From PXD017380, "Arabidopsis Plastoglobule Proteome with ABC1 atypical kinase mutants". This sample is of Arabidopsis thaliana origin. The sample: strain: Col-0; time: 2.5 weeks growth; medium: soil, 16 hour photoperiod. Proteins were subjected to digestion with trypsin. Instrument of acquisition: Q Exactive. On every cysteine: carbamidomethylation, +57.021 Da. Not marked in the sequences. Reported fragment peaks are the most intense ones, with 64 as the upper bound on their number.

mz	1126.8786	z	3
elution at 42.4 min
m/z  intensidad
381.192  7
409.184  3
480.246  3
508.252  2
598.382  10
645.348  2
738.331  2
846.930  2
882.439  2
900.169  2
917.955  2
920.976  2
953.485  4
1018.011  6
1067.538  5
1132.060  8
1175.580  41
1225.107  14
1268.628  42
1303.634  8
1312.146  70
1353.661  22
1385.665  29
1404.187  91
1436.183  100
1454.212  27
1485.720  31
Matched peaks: y5 = 598.382, y14^2 = 846.930, y15^2 = 882.439, y16^2 = 917.955, y17^2 = 953.485, y18^2 = 1018.011, y19^2 = 1067.538, y20^2 = 1132.060, y21^2 = 1175.580, y22^2 = 1225.107, y23^2 = 1268.628, y24^2 = 1312.146, y25^2 = 1385.665, y26^2 = 1436.183, y27^2 = 1485.720, b4 = 409.184, b5 = 508.252, y24-NH3^2 = 1303.634, y25-CH4SO^2 = 1353.661, y26-CH4SO^2 = 1404.187, b7-H2O = 738.331, a4 = 381.192
Leading candidate: GFGFVTM[+15.9949]SSVSEVEAAAQQFNGYELDGRPLR - 99%
Mods: oxidation on M7
Elemental formula: C148H224N40O49S
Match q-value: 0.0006
Observed mass: 3377.614 Da
Stretches of unproven order: G1-F4, Q18-D26, G27-R31